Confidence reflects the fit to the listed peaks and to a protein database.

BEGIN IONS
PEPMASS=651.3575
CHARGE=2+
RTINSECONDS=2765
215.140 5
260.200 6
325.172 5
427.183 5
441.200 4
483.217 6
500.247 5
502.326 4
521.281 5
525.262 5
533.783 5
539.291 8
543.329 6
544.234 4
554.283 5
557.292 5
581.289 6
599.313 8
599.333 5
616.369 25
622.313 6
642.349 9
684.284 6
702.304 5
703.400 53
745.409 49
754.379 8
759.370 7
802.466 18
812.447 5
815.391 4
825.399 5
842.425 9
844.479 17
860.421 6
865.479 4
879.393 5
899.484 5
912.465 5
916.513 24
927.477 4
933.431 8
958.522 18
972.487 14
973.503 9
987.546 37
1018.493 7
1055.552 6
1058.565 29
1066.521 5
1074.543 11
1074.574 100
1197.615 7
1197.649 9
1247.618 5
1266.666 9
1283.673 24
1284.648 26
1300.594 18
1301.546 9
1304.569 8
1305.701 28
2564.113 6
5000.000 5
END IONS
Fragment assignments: 260.200 = y2 | 483.217 = b5-NH3 | 500.247 = b5 | 502.326 = y4 | 599.313 = b6 | 599.333 = y5-NH3 | 616.369 = y5 | 642.349 = parent-H2O^2+ | 703.400 = y6 | 802.466 = y7 | 899.484 = y8-NH3 | 916.513 = y8 | 987.546 = y9 | 1074.574 = y10
Rank 1: NLSANVSNELLK
Reliability: secure, 99%
PTMs: none | Calculated mass: 1300.6987 Da | Error: +1.4 ppm | Share of listed intensity explained: 39% | Bonds covered: 8 of 11 | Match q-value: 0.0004

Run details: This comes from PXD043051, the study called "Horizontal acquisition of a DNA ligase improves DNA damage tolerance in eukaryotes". The sample derives from Adineta vaga. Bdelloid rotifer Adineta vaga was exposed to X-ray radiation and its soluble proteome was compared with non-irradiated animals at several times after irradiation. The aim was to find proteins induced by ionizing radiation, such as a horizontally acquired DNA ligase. Sample details: material: whole animal soluble protein extract. Protease used: trypsin. Data were collected on timsTOF Pro.